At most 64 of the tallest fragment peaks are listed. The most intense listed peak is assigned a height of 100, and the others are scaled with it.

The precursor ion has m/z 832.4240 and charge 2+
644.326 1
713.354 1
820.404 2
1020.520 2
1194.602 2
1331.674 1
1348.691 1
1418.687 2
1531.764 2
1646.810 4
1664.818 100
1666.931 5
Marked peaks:
ion	m/z
y6	820.404
y8 +SL	1020.520
y10 +QK(lac)	1348.691
b5	644.326
y10-NH3	1331.674
y12-NH3	1531.764
b6-H2O	713.354
Putative IDs:
* DSIQK(lac)SLHMYLEK (0.40)
* another sequence or form (0.60)

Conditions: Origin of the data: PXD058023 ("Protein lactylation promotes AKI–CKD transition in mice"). The specimen is from Mus musculus. Proteins were cut into peptides with trypsin. Instrument for these spectra: timsTOF Pro. The software merged each recognised isotope cluster into one peak at charge 1.